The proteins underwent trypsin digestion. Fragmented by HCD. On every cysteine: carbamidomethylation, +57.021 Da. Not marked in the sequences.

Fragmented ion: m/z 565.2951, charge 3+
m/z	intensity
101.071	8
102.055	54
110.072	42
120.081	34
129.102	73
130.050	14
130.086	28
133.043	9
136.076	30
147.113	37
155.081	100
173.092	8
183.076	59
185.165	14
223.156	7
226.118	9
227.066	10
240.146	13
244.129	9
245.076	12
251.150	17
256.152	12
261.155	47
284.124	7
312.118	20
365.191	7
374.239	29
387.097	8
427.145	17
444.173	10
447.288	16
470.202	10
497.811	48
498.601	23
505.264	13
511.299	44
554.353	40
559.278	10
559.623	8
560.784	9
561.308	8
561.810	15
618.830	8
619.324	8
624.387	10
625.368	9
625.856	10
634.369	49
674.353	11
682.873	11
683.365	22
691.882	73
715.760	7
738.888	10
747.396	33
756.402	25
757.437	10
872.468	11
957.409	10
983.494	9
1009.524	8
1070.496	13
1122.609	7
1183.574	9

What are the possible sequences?
(-17.03)-QAEDCITRLIHLNK (0.99)

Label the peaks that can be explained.
147.113 [y1] | 261.155 [y2] | 374.239 [y3] | 511.299 [y4] | 256.152 [y4++] | 624.387 [y5] | 447.288 [y7++] | 497.811 [y8++] | 554.353 [y9++] | 634.369 [y10++] | 691.882 [y11++] | 756.402 [y12++] | 183.076 [b2] | 312.118 [b3] | 427.145 [b4] | 957.409 [b8] | 1070.496 [b9] | 1183.574 [b10] | 129.102 [y1-H2O] | 130.086 [y1-NH3] | 244.129 [y2-NH3] | 625.368 [y10-H2O++] | 625.856 [y10-NH3++] | 682.873 [y11-H2O++] | 683.365 [y11-NH3++] | 747.396 [y12-H2O++] | 470.202 [b8-H2O++] | 155.081 [a2] | 284.124 [a3] | 559.623 [prec-NH3+++] | 223.156 [int IH-CO] | 227.066 [int ED-H2O] | 245.076 [int ED] | 251.150 [int IH] | 365.191 [int HLN] | 101.071 [imm. Q] | 102.055 [imm. E] | 110.072 [imm. H] | 133.043 [imm. C(cam)]

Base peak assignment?
The ion observed at m/z 155.081 is a2. It represents the first 2 residues (QA), charge 1+, minus CO.

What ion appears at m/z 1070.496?
m/z 1070.496, ion b9, the first 9 residues (QAEDCITRL), charge 1+.

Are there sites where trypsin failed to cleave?
Number missed: 1, directly after R8.